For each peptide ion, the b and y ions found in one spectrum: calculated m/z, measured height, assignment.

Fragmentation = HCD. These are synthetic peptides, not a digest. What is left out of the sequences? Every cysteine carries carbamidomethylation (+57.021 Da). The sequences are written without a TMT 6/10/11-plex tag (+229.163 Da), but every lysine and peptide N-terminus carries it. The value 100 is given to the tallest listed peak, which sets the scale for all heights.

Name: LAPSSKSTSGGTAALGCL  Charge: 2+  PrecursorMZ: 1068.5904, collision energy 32
'292.133','11' [y2]
'343.254','30' [b1]
'349.154','5' [y3]
'414.291','40' [b2]
'462.238','4' [y4]
'511.344','1' [b3]
'533.275','3' [y5]
'598.376','2' [b4]
'604.312','1' [y6]
'659.393','5' [b9 2+]
'685.408','2' [b5]
'687.903','4' [b10 2+]
'716.414','7' [b11 2+]
'766.938','23' [b12 2+]
'802.456','53' [b13 2+]
'837.975','100' [b14 2+]
'861.948','2' [y16 2+]
'894.517','57' [b15 2+]
'897.467','2' [y17 2+]
'923.028','30' [b16 2+]
'1003.043','20' [b17 2+]
'1042.666','3' [b6]
'1129.698','2' [b7]
'1230.746','2' [b8]
'1317.778','2' [b9]
'1374.799','3' [b10]
'1431.821','2' [b11]
'1451.773','2' [y13]
'1532.868','2' [b12]
'1538.805','1' [y14]
'1603.906','2' [b13]
'1674.943','3' [b14]
'1722.889','6' [y16]
'1793.927','2' [y17]

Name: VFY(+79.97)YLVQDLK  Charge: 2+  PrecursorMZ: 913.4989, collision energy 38
'329.239','75' [b1]
'376.276','97' [y1]
'476.307','39' [b2]
'489.360','100' [y2]
'604.387','29' [y3]
'719.337','31' [b3]
'732.445','39' [y4]
'831.514','27' [y5]
'882.400','33' [b4]
'944.598','12' [y6]
'995.484','44' [b5]
'1094.552','21' [b6]
'1107.661','12' [y7]
'1222.611','8' [b7]
'1337.638','19' [b8]
'1350.691','7' [y8]
'1450.722','5' [b9]

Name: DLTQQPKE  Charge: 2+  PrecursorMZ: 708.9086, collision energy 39
'345.197','76' [b1]
'458.281','28' [b2]
'505.318','9' [y2]
'559.329','30' [b3]
'602.371','100' [y3]
'635.382','11' [b7 2+]
'687.387','34' [b4]
'730.430','8' [y4]
'815.446','39' [b5]
'858.488','6' [y5]
'912.499','1' [b6]
'959.536','8' [y6]
'1072.620','6' [y7]

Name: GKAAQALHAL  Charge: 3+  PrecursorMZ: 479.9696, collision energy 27
'132.102','1' [y1]
'203.139','6' [y2]
'340.198','10' [y3]
'393.766','1' [b4 2+]
'457.795','7' [b5 2+]
'493.313','36' [b6 2+]
'549.855','100' [b7 2+]
'618.385','8' [b8 2+]

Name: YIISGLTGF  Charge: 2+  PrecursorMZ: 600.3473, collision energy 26
'166.086','39' [y1]
'223.108','30' [y2]
'324.155','24' [y3]
'506.318','13' [b2]
'619.402','28' [b3]
'706.434','15' [b4]
'763.455','86' [b5]
'876.539','100' [b6]
'977.587','54' [b7]
'1034.608','17' [b8]

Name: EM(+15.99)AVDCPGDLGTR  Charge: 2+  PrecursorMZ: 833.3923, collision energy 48
'175.119','49' [y1]
'276.167','6' [y2]
'333.188','12' [y3]
'359.213','52' [b1]
'446.272','100' [y4]
'506.248','5' [b2]
'561.299','3' [y5]
'577.285','4' [b3]
'618.321','1' [y6]
'676.354','1' [b4]
'715.373','11' [y7]
'791.381','2' [b5]
'875.404','18' [y8]
'990.431','1' [y9]
'1160.536','1' [y11]

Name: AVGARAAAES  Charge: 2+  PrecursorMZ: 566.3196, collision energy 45
'106.050','17' [y1]
'235.092','7' [y2]
'301.207','100' [b1]
'306.130','3' [y3]
'342.721','72' [b5 2+]
'378.240','12' [b6 2+]
'400.276','74' [b2]
'413.758','17' [b7 2+]
'449.277','16' [b8 2+]
'457.297','67' [b3]
'513.798','30' [b9 2+]
'528.334','64' [b4]
'604.305','9' [y6]
'675.342','4' [y7]
'732.363','20' [y8]
'831.432','23' [y9]

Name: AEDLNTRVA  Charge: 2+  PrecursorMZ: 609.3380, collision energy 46
'189.123','4' [y2]
'301.207','11' [b1]
'345.224','4' [y3]
'430.250','16' [b2]
'446.272','5' [y4]
'515.280','3' [b7 2+]
'545.277','100' [b3]
'560.315','4' [y5]
'658.361','26' [b4]
'673.399','31' [y6]
'772.404','20' [b5]
'788.426','6' [y7]
'873.452','8' [b6]
'917.469','4' [y8]